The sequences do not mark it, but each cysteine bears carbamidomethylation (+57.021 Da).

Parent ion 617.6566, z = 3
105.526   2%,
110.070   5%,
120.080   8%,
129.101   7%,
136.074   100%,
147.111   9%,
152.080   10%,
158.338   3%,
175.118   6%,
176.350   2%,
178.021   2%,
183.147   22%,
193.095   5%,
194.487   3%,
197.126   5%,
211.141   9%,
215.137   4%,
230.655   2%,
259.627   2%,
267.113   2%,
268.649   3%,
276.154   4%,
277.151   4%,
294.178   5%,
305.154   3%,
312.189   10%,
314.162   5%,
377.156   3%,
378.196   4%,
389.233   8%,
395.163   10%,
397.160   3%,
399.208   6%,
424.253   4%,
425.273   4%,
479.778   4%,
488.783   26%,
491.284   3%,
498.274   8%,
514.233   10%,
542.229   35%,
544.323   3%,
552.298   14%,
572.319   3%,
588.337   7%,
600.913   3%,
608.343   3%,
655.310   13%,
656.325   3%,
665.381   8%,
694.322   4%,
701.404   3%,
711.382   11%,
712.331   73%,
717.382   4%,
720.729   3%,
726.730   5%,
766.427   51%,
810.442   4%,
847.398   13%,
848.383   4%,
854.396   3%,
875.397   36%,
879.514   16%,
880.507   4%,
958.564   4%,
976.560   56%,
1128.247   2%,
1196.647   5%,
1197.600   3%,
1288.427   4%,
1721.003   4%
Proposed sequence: (ac)-HSQFIGYPITLYLEK
Certainty: 45%
Runners-up: (ac)-HSQFLGYPITLYLEK (confidence 45%)
I/L variants: identical fragment masses.
Ion assignments under the best match:
ion	m/z
y1	147.111
y2	276.154
y3	389.233
y4	552.298
y5	665.381
y6	766.427
y7	879.514
y8	976.560
y8 2+	488.783
y10	1196.647
b3	395.163
b4	542.229
b5	655.310
b6	712.331
b7	875.397
y1-H2O	129.101
y8-H2O	958.564
y8-H2O 2+	479.778
b3-H2O	377.156
b6-H2O	694.322
a1	152.080
a4	514.233
a7	847.398
internal PI-CO	183.147
internal IT-H2O	197.126
internal PI	211.141
internal IT	215.137
internal LY	277.151
internal PIT-H2O	294.178
internal PIT	312.189
internal TLY	378.196
internal PITL	425.273
internal ITLY	491.284
internal PITLY	588.337
immonium H	110.070
immonium F	120.080
immonium Y	136.074

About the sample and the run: The specimen is from Homo sapiens. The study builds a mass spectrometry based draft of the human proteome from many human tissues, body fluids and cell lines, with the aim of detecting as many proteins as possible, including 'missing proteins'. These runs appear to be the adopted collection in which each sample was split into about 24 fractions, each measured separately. Proteins were proteolysed with trypsin. Peptides were fragmented with HCD.